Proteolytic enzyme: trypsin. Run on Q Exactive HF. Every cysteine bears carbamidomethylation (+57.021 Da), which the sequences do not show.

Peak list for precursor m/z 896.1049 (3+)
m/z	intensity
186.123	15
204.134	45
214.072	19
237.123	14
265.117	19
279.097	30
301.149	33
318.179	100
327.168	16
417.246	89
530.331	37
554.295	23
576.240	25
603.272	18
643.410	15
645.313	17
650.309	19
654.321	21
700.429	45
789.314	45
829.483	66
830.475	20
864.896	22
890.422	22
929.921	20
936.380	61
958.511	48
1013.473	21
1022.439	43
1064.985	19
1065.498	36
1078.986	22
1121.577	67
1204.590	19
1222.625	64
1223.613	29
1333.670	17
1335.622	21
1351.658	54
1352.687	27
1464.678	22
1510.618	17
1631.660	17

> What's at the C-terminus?
Lysine, symbol K.

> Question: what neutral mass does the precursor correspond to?
Multiplying (m/z − 1.00728) by 3 gives a neutral mass of 2685.293 Da.

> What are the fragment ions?
- y2 +GK, 204.13
- y3 +N, 318.18
- y4 +V, 417.25
- y5 +I, 530.33
- y6 +L, 643.41
- y7 +G, 700.43
- y8 +E, 829.48
- y9 +E, 958.51
- y10 +Y, 1121.58
- y11 +T, 1222.63
- y12 +E, 1351.66
- y22^2+, 1204.59
- b2 +YD, 279.10
- b7, 789.31
- b8 +F, 936.38
- b12, 1335.62
- b13 +E, 1464.68
- b15^2+ +TY, 864.90
- b18^2+ +EEG, 1022.44
- b19^2+ +L, 1078.99
- y2-H2O, 186.12
- y3-NH3, 301.15
- y12-H2O, 1333.67
- b11-NH3^2+, 603.27
- parent-NH3^3+, 890.42
- int(TY-CO), 237.12
- int(TY), 265.12

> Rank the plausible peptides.
YDSTHGQFKGTIETYEEGLIVNGK (prob. 0.99)

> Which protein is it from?
Glyceraldehyde-3-phosphate dehydrogenase (ASPBRDRAFT_196232, A0A1L9UKG1), residues 48 to 71.

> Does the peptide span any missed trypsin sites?
The count is 1, after K9.